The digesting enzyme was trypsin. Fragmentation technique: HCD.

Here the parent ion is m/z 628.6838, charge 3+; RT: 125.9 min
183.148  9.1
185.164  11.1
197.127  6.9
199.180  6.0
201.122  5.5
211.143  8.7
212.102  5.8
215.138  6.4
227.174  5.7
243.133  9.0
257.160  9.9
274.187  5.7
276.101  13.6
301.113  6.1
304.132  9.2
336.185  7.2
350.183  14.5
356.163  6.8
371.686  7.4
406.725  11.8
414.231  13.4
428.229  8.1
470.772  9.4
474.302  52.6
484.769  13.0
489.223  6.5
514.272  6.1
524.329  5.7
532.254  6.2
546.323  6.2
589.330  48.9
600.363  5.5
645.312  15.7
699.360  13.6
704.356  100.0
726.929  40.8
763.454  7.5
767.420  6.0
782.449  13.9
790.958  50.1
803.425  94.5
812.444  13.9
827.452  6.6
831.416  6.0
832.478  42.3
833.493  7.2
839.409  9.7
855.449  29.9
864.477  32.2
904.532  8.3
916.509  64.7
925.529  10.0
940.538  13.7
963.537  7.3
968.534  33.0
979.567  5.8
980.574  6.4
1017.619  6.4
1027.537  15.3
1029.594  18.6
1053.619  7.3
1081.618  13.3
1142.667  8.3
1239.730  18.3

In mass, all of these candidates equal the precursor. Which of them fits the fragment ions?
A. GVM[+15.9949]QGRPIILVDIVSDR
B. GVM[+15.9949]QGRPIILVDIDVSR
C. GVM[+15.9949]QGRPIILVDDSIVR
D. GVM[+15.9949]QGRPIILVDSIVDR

C, peptide GVM[+15.9949]QGRPIILVDDSIVR. Matched b and y ions per candidate: 18 for A, 18 for B, 20 for C and 18 for D.

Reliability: 0.99
Marked peaks:
y6 704.356
y7 803.425
y8 916.509
y4 474.302
y14^2 790.958
y5 589.330
y15-CH4SO^2 832.478
y13^2 726.929
b9 968.534
y15^2 864.477
b8 855.449
y9 1029.594
y11 1239.730
b6 645.312
y14-NH3^2 782.449
a9 940.538
internal M[+15.9949]Q 276.101
b10 1081.618
b9^2 484.769
y2-NH3 257.160
b3 304.132
internal PI-CO 183.148
internal PI 211.143
y10 1142.667
b9-CH4SO 904.532
b8^2 428.229
b7^2 371.686
a10 1053.619
a8 827.452
internal M[+15.9949]QGR 489.223
b10-CH4SO 1017.619
internal II-CO 199.180
internal II 227.174
y2 274.187
internal SI 201.122